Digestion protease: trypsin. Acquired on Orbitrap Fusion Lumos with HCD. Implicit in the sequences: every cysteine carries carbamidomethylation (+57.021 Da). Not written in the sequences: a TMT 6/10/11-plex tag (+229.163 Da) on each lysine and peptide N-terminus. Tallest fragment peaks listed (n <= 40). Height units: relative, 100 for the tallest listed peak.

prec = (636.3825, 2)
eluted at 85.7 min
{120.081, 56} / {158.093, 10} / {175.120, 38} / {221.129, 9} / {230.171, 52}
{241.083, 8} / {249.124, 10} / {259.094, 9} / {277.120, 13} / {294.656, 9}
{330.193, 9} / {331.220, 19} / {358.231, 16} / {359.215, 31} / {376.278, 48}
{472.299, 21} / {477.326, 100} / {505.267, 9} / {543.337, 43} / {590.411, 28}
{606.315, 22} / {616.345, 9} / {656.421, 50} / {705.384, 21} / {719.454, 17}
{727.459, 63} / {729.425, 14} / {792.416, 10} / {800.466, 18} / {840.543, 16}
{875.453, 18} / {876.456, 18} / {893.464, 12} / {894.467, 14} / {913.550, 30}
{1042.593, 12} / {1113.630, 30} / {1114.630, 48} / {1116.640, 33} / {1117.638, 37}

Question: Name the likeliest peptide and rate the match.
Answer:
* ELALALQER [99%]

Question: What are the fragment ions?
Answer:
y(1)+: 175.12
y(5)+: 616.35
y(6)+: 729.43
y(7)+: 800.47
y(8)+: 913.55
b(1)+: 359.22
b(2)+: 472.30
b(3)+: 543.34
b(4)+: 656.42
b(5)+: 727.46
b(6)+: 840.54
y(1)-NH3+: 158.09
a(1)+: 331.22
intact tag: 230.17

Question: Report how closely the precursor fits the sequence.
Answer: Theory gives m/z 636.3797; the error is then +4.4 ppm.